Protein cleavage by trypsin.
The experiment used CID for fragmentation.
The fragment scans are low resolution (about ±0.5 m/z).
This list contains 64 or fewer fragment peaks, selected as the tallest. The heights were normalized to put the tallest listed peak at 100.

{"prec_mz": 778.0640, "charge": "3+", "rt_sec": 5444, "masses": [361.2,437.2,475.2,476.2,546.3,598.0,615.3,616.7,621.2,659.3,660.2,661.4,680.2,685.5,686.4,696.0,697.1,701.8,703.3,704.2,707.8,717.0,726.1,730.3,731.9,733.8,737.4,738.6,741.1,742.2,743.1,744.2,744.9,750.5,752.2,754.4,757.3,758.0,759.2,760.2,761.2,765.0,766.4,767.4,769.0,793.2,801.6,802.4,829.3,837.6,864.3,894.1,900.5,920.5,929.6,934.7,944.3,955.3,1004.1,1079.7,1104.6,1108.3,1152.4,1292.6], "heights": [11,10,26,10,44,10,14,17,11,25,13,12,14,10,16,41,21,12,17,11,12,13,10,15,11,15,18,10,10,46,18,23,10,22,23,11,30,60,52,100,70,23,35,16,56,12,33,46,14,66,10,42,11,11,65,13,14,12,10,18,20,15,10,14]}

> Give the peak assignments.
361.2 (y2 +WR), 475.2 (y3 +N), 546.3 (y4 +A), 659.3 (y5 +L), 730.3 (y6 +A), 900.5 (y8 +VA), 615.3 (y11^2+ +PTM), 680.2 (y12^2+ +E), 737.4 (y13^2+ +D), 703.3 (b8), 717.0 (b15^2+), 766.4 (b16^2+ +V), 837.6 (b18^2+ +AA), 894.1 (b19^2+ +L), 929.6 (b20^2+ +A), 1079.7 (b22^2+ +NW), 707.8 (b15-H2O^2+), 801.6 (y7 or b17^2+), 660.2 (y5 13C)

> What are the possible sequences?
- AFSGLGGLGVDEPTMVAALANWR (secure)

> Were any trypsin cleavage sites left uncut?
The peptide contains none.

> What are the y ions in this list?
y2, y3, y4, y5, y6, y8, y11, y12 and y13.